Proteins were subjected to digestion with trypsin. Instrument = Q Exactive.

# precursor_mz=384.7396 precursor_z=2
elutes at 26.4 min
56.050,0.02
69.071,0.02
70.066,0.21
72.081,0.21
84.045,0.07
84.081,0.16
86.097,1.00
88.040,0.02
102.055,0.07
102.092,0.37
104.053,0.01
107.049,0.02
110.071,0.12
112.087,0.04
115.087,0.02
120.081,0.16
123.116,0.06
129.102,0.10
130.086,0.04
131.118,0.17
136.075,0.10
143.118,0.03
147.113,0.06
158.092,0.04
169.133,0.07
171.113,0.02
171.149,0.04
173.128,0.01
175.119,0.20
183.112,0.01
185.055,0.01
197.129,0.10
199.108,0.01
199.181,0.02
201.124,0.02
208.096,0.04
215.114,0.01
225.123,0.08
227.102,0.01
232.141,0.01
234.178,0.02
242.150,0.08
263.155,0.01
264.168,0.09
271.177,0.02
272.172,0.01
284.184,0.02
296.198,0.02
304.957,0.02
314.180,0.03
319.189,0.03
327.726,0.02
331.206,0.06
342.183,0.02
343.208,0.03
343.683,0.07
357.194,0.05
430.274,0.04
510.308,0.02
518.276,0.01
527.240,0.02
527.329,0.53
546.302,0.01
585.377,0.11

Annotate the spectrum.
175.119 = y1+; 232.141 = y2+; 331.206 = y3+; 430.274 = y4+; 527.329 = y5+; 264.168 = y5++; 242.150 = b2+; 158.092 = y1-NH3+; 215.114 = y2-NH3+; 314.180 = y3-NH3+; 510.308 = y5-NH3+; 225.123 = b2-NH3+; 169.133 = internal PV-CO; 197.129 = internal PV; 296.198 = internal PVV; 70.066 = P immonium; 72.081 = V immonium; 84.045 = Q-NH3 immonium; 86.097 = L/I immonium; 112.087 = R-NH3 immonium

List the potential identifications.
IQPVVGR, probability 98%

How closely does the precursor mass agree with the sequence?
Calculated m/z: 384.7400; error: -0.9 ppm.

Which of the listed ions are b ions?
b2.